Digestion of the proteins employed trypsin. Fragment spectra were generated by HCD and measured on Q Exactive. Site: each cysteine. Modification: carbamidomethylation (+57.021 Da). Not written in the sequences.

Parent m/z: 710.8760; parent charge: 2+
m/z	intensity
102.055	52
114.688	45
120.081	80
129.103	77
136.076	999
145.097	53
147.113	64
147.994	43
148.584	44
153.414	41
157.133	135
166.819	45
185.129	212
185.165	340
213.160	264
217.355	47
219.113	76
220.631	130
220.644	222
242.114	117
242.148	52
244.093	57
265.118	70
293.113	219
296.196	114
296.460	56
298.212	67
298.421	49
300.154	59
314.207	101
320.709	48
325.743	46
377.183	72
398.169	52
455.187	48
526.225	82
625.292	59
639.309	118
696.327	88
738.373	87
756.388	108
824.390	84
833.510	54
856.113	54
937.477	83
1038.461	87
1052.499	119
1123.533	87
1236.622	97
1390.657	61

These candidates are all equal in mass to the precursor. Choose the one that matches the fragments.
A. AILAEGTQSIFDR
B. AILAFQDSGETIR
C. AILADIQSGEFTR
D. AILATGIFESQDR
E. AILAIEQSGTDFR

Answer: C

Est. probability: 0.99
Peak assignments: 696.327 y_6+; 824.390 y_7+; 937.477 y_8+; 1052.499 y_9+; 1123.533 y_10+; 1236.622 y_11+; 185.129 b_2+; 298.212 b_3+; 157.133 a_2+; 102.055 Imm-E; 120.081 Imm-F